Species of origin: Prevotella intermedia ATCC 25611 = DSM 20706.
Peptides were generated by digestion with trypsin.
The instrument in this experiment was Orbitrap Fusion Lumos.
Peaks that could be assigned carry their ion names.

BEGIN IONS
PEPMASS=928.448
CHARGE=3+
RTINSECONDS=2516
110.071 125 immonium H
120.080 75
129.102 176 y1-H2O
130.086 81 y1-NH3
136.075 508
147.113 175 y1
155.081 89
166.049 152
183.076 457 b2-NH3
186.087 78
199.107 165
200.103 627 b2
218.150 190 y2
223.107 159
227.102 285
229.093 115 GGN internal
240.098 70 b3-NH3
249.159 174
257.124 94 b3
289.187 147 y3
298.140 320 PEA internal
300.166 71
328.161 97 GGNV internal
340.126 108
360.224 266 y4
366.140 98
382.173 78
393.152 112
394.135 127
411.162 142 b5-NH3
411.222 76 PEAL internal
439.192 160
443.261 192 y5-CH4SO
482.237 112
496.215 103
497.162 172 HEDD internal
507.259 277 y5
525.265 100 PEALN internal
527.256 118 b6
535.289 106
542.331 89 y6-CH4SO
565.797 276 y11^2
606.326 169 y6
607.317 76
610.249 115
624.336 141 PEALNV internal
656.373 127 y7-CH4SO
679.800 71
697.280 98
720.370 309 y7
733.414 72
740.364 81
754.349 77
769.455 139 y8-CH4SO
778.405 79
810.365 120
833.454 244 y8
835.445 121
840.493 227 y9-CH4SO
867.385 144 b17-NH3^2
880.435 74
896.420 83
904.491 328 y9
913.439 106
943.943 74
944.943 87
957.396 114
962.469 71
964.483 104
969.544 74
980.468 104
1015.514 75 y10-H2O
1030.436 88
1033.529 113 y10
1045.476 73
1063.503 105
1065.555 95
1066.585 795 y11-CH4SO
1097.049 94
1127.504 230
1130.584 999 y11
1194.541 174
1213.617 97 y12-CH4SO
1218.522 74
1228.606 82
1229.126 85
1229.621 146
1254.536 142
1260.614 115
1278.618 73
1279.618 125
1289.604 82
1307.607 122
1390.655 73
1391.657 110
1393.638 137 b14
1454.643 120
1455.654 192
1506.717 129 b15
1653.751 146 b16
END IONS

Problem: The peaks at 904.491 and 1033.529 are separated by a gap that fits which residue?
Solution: Gap: 129.038 | Match: glutamate (E) | Residue mass: 129.043

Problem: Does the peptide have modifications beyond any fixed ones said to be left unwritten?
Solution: Modified: yes (oxidation on M16 and oxidation on M23).

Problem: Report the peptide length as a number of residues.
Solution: Residues: 27.

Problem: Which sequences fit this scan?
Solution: AQGGNVGLSLHEDDLM[Oxidation]PEALNVM[Oxidation]AAAK
Match confidence: 0.99

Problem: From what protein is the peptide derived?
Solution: Phosphoglycerate kinase (pgk, A0A2D3L615), residues 248 to 274.

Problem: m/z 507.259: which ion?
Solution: Identity of m/z 507.259: y5 - the last 5 residues (MAAAK), charge 1+.

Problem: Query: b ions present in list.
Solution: b2, b3, b6, b14, b15 and b16.

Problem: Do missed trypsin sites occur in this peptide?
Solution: No.